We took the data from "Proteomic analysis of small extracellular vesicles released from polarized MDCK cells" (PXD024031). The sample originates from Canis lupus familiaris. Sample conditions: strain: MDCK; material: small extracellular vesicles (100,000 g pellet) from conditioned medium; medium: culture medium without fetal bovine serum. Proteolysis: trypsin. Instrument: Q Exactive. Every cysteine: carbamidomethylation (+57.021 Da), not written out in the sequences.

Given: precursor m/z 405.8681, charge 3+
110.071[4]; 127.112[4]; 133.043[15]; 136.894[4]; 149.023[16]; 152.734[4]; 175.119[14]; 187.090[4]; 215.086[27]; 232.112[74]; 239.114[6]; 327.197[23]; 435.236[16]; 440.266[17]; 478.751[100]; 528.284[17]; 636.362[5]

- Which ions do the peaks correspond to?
  133.043 a1 | 175.119 y1 | 232.112 a2 | 327.197 y6(2+) | 435.236 y8(2+) | 440.266 y4 | 478.751 y9(2+) | 528.284 y10(2+) | 636.362 y6-NH3

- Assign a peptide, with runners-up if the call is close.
  CVSSEGRPPAR
Confidence: 99%
Other possibilities: nothing close

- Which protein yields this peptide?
  PVR cell adhesion molecule (PVR, A0A8P0N7E0), residues 169 to 179 (other genes whose proteins hold it: 2).